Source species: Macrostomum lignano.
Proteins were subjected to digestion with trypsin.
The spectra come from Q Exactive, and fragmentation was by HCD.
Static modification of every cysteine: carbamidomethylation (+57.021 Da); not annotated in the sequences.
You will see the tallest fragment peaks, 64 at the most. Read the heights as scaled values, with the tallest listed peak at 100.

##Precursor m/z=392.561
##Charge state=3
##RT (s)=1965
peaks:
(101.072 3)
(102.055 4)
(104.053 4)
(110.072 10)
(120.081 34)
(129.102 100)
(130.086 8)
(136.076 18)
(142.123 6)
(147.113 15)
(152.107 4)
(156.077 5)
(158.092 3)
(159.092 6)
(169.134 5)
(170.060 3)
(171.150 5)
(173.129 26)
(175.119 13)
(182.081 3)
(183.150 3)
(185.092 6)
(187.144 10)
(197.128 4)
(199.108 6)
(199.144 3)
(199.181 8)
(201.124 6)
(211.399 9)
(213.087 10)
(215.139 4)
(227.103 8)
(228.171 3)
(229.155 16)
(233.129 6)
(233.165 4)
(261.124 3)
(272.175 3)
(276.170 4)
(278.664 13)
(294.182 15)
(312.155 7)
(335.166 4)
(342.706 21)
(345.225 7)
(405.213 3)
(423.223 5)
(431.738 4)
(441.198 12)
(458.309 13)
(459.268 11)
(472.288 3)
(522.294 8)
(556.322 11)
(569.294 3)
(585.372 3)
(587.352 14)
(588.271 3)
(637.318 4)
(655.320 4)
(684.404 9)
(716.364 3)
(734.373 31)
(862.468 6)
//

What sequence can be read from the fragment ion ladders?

Precursor neutral mass is 1174.661 Da (m/z 392.561, charge state 3+).

y ladder from the C-terminus, baseline water + proton = 19.018:
y1 147.113: +128.095 = K
y2 294.182: +147.069 = F
y3 423.223: +129.041 = E
y4 522.294: +99.071 = V
y5 637.318: +115.024 = D
y6 734.373: +97.055 = P
y7 862.468: +128.095 = K
MH+ - last y ion: 313.20 = a gap (residues unknown)

Reading, N- to C-terminus: {313.20}KPDVEFK (unresolved stretches are given as masses).

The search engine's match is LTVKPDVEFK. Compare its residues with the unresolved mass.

The gap of 313.20 is LTV, calculated 313.200.
Its calculated mass is 1174.660 Da, and the precursor gives 1174.661.

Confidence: 99%
Ions assigned: immonium E = 102.055; immonium F = 120.081; y1-18 = 129.102; y1-17 = 130.086; y1 = 147.113; a2 = 187.144; b2-18 = 197.128; b2 = 215.139; y2-18 = 276.170; y2 = 294.182; PDV internal = 312.155; y3-18 = 405.213; y3 = 423.223; y7(2+) = 431.738; PDVE internal = 441.198; y4 = 522.294; PDVEF internal = 588.271; y5 = 637.318; y6-18 = 716.364; y6 = 734.373; y7 = 862.468